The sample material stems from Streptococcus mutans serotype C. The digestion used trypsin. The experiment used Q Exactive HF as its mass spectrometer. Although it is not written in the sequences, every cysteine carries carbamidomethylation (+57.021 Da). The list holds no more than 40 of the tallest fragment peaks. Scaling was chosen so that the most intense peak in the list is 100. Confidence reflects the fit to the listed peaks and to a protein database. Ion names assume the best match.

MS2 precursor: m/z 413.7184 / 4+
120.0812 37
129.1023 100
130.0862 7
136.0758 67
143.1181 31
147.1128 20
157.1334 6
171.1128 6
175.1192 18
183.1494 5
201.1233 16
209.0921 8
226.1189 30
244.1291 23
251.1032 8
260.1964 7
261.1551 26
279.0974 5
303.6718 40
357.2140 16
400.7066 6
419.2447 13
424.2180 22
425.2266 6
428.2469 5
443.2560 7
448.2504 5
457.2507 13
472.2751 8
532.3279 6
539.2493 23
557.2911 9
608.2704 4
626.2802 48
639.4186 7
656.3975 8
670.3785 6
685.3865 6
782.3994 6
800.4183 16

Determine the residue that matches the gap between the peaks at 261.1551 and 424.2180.
A difference of 163.0629 is observed; it matches tyrosine (Y), residue mass 163.0633.

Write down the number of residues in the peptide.
Number of residues: 14.

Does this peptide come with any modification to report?
None to report.

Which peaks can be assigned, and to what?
{"y1 +K": 147.1128, "y2 +N": 261.1551, "y3 +Y": 424.2180, "y4 +D": 539.2493, "y5 +S": 626.2802, "b2 +DK": 244.1291, "b5 +EAL": 557.2911, "b6 +K": 685.3865, "b7 +D": 800.4183, "b7^2": 400.7066, "b8^2 +L": 457.2507, "y1-18": 129.1023, "y1-17": 130.0862, "y5-18": 608.2704, "b2-18": 226.1189, "b7-18": 782.3994, "b8-18^2": 448.2504, "internal IS": 201.1233, "internal DY-28": 251.1032, "internal DY": 279.0974, "internal LKD": 357.2140, "internal ALKD": 428.2469, "Imm-Y": 136.0758}

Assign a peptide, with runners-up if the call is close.
DKEALKDLISDYNK
Certainty: firm

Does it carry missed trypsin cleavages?
The number of missed sites is 2: after K2 and K6.

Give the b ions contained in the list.
b2, b5, b6, b7 and b8.